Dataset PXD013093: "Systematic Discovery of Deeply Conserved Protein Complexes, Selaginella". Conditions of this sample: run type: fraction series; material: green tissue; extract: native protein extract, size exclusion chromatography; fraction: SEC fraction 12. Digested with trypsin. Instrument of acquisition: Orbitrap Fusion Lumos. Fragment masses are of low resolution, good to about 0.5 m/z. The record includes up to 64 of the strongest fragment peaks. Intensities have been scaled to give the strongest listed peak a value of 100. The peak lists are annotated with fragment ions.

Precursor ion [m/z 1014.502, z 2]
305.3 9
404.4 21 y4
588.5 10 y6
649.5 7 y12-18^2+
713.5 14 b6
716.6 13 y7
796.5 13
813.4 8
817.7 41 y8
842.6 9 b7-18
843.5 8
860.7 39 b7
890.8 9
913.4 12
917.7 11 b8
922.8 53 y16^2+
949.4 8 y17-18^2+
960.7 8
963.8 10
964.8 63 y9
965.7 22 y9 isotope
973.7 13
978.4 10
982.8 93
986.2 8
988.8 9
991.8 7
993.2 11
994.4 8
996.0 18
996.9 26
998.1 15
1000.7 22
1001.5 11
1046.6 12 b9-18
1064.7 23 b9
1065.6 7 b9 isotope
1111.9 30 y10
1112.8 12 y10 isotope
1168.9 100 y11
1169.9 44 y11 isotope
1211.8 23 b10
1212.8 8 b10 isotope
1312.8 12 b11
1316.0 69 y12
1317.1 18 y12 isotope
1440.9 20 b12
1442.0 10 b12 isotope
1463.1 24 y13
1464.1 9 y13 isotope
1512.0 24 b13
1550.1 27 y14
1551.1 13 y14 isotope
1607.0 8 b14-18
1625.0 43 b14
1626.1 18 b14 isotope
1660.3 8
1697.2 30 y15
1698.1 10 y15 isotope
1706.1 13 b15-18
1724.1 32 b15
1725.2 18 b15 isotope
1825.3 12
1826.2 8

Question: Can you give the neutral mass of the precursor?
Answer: 2026.989 Da, found by subtracting 1.00728 from the m/z and multiplying the difference by 2.

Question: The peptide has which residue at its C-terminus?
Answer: Lysine, written K.

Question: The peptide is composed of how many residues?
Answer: Residues: 18.

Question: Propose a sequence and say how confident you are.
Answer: LAM(+15.99)FSM(+15.99)FGFFTQAIVTGK [99%]

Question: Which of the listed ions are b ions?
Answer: b6, b7, b8, b9, b10, b11, b12, b13, b14 and b15.

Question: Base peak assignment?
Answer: The ion at m/z 1168.9 is y11, corresponding to the last 11 residues (GFFTQAIVTGK), charge 1+.

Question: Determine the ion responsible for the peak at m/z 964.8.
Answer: Identity of m/z 964.8: y9 - the last 9 residues (FTQAIVTGK), charge 1+.